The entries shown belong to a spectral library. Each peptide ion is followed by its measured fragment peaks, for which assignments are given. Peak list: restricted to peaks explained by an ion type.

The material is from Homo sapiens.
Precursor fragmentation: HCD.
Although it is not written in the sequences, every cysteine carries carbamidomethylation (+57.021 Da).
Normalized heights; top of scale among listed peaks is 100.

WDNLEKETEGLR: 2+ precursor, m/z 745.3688
BEGIN PEAKS
159.091; 74 <imm W>
175.119; 42 <y1+>
200.139; 18 <int NL-CO>
228.134; 18 <int NL>
302.112; 30 <b2+>
345.223; 30 <y3+>
399.127; 13 <b3-NH3+>
416.155; 48 <b3+>
575.313; 48 <y5+>
594.813; 64 <y10++>
652.327; 47 <y11++>
704.356; 75 <y6+>
736.357; 17 <precursor-H2O++>
736.853; 57 <precursor-NH3++>
832.450; 86 <y7+>
961.490; 100 <y8+>
1074.574; 36 <y9+>
1188.623; 29 <y10+>
1303.646; 20 <y11+>
END PEAKS
Conf.: almost certain

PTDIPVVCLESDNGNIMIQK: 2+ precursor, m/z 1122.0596
BEGIN PEAKS
169.134; 6 <int PV-CO>
197.129; 11 <int PV>
199.108; 10 <b2+>
257.162; 5 <y2-H2O+>
258.145; 9 <y2-NH3+>
275.172; 9 <y2+>
296.125; 12 <b3-H2O+>
296.197; 9 <int PVV>
314.135; 100 <b3+>
388.256; 9 <y3+>
399.225; 53 <a4+>
427.220; 42 <b4+>
519.297; 16 <y4+>
524.272; 7 <b5+>
623.342; 12 <b6+>
698.356; 5 <int PVVCLE>
722.411; 9 <b7+>
803.444; 6 <y7+>
882.442; 5 <b8+>
908.950; 11 <y16++>
917.490; 10 <y8+>
1119.548; 13 <y10+>
1248.589; 12 <y11+>
1361.680; 10 <y12+>
1521.710; 18 <y13+>
1620.777; 14 <y14+>
1816.896; 32 <y16+>
END PEAKS
Conf.: almost certain